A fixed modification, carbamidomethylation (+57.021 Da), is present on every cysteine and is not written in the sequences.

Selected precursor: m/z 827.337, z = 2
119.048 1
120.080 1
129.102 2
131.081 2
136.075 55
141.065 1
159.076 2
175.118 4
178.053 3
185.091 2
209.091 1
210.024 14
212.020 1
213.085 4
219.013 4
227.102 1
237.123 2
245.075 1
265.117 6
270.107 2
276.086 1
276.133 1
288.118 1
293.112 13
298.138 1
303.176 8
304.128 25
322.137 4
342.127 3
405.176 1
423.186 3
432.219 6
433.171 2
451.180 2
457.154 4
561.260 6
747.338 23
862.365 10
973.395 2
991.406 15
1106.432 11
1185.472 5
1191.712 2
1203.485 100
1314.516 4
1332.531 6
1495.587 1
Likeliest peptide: GTYEPDEDWEEQR (near certain, 99%)
Elemental formula: C70H96N18O29 | Share of listed intensity explained: 90% | Backbone bonds with an ion: 11 of 12 | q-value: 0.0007 | Protein match: Aquaporin-5 (AQP5, P55064) | Position in protein: 241-253 | Taxon: Homo sapiens | Measured neutral mass: 1652.659 Da | Residues the ladder does not order: G1-T2
Matched peaks:
  131.081 a2
  136.075 Y immonium
  141.065 b2-H2O
  159.076 b2
  175.118 y1
  185.091 int(PD-CO)
  209.091 int(EP-H2O)
  213.085 int(PD)
  227.102 int(EP)
  237.123 int(TY-CO)
  245.075 int(DE)
  265.117 int(TY)
  293.112 int(YE)
  303.176 y2
  304.128 b3-H2O
  322.137 b3
  342.127 int(EPD)
  423.186 a4
  432.219 y3
  433.171 b4-H2O
  451.180 b4
  457.154 int(PDED)
  561.260 y4
  747.338 y5
  862.365 y6
  973.395 y7-H2O
  991.406 y7
  1106.432 y8
  1185.472 y9-H2O
  1203.485 y9
  1314.516 y10-H2O
  1332.531 y10
  1495.587 y11

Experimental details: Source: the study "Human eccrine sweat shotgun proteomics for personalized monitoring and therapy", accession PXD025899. The sample was prepared from Homo sapiens. Sample conditions: material: eccrine sweat; clinical group: healthy. The peptides come from proteins digested with trypsin. Spectrometer: Q Exactive Plus. Processing: isotope clusters collapsed and converted to charge 1; other peaks left as measured.